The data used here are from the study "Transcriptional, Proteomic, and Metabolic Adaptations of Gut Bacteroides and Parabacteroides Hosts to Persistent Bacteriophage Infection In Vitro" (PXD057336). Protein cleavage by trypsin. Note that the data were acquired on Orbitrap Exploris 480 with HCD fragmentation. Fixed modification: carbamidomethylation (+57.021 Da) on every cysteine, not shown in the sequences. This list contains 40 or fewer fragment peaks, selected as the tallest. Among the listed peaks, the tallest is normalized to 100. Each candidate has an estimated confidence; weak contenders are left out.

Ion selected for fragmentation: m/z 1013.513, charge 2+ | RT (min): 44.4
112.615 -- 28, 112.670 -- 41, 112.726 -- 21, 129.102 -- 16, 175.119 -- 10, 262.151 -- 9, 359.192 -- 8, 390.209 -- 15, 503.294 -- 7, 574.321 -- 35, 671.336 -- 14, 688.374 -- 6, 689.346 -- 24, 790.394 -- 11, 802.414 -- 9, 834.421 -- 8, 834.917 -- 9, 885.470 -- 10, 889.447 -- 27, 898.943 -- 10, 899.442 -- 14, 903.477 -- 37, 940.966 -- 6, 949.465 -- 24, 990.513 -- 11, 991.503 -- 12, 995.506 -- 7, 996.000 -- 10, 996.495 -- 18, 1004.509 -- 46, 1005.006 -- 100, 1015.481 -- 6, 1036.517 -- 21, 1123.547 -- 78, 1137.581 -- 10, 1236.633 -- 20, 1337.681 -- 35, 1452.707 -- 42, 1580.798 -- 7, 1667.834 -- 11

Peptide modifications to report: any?
No.

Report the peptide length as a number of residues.
The peptide is 18 residues long.

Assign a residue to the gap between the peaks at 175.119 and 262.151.
Observed difference: 87.032. Matching residue: serine (S). Residue mass: 87.032.

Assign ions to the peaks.
175.119 = y1, 262.151 = y2, 359.192 = b3, 390.209 = y3, 503.294 = y4, 574.321 = b5, 671.336 = b6-H2O, 688.374 = y6, 689.346 = b6, 790.394 = b7, 802.414 = y7, 834.421 = y15++, 834.917 = y15++ iso1, 885.470 = b8-H2O, 889.447 = y8, 898.943 = y16++, 899.442 = y16++ iso1, 903.477 = b8, 949.465 = y17++, 990.513 = b9, 1004.509 = prec-H2O++, 1005.006 = prec-NH3++, 1036.517 = y9, 1123.547 = y10, 1137.581 = b10, 1236.633 = y11, 1337.681 = y12, 1452.707 = b13, 1580.798 = y14, 1667.834 = y15

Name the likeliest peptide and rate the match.
KTESKDTISFSNNAIQSR, almost certain, 99%